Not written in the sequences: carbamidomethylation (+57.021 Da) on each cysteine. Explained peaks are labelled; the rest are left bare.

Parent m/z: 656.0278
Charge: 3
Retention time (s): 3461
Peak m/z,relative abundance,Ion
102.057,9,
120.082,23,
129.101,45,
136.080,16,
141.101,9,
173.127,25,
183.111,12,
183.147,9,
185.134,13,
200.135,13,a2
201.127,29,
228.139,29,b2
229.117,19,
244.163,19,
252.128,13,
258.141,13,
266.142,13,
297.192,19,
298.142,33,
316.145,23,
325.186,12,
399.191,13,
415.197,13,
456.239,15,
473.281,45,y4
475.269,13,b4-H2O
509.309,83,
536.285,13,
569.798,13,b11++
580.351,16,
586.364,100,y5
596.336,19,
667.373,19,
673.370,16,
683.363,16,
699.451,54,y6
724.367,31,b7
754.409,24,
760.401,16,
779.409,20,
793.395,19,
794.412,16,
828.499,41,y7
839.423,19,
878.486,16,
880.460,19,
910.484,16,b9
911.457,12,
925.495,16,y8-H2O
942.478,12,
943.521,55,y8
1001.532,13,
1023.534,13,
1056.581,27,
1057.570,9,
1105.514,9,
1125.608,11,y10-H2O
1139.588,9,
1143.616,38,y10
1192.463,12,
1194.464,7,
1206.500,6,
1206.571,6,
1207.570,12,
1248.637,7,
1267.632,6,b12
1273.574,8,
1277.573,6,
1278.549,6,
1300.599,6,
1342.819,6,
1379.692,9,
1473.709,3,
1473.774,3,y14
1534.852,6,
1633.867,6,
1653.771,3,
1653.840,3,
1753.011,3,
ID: NIKHSGSVSLDEIINIAR
Match probability: 0.99
Modified residues: none; Molecular formula: C84H144N26O28; Error: -1.4 ppm; Share of listed intensity explained: 34%; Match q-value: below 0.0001; Stretches of unproven order: N1-I2, K3-H4, S5-S7, N15-R18

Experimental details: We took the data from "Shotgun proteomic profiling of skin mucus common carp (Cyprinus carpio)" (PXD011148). The biological source of the sample is Cyprinus carpio. Conditions of this sample: material: skin mucus; treatment: Ichthyophthirius multifiliis exposure by cohabitation; time: 9 days post-exposure; group: exposed 9 days. The peptides result from digestion with trypsin. Instrument = TripleTOF 5600.